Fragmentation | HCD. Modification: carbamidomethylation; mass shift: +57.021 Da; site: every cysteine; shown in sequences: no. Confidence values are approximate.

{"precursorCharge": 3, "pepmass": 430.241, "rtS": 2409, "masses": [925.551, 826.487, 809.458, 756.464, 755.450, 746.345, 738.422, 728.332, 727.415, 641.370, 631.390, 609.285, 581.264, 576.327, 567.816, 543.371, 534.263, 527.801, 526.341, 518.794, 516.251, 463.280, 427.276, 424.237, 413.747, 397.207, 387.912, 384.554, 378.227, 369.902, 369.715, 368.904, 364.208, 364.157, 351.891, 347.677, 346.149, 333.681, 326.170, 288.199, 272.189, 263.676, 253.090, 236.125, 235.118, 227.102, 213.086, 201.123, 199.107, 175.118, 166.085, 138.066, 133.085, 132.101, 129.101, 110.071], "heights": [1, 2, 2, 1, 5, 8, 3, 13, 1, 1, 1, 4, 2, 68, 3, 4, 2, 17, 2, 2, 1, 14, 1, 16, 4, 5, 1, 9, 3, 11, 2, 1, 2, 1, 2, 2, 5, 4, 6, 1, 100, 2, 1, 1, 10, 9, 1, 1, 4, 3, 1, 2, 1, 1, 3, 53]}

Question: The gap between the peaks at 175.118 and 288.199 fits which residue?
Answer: The peaks are 113.081 apart, matching leucine or isoleucine (L/I) with residue mass 113.084.

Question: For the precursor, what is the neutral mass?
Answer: 1287.701 Da; that is (m/z − 1.00728) times 3.

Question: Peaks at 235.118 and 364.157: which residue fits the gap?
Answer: The interval measures 129.039 and matches glutamate (E), residue mass 129.043.

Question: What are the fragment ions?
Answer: {"y1 +R": 175.118, "y2 +L": 288.199, "y4 +VR": 543.371, "y4^2+": 272.189, "y6 +PD": 755.450, "y6^2+": 378.227, "y7 +A": 826.487, "y7^2+": 413.747, "y8 +V": 925.551, "y8^2+": 463.280, "y9^2+ +E": 527.801, "y10^2+ +P": 576.327, "y10^3+": 384.554, "b2 +HP": 235.118, "b3 +E": 364.157, "b5 +VA": 534.263, "b7 +PD": 746.345, "y3-NH3": 427.276, "y4-NH3": 526.341, "y4-NH3^2+": 263.676, "y5-NH3": 641.370, "y6-NH3": 738.422, "y6-NH3^2+": 369.715, "y7-NH3": 809.458, "y9-H2O^2+": 518.794, "y10-NH3^2+": 567.816, "b3-H2O": 346.149, "b5-H2O": 516.251, "b7-H2O": 728.332, "prec-H2O^3+": 424.237, "internal PE-CO": 199.107, "internal PD": 213.086, "internal PE": 227.102, "internal PEV": 326.170, "internal PEVA": 397.207, "internal PEVAPD": 609.285, "imm(H)": 110.071}

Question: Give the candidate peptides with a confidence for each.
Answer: HPEVAPDVRLR
Confidence: confident, 99%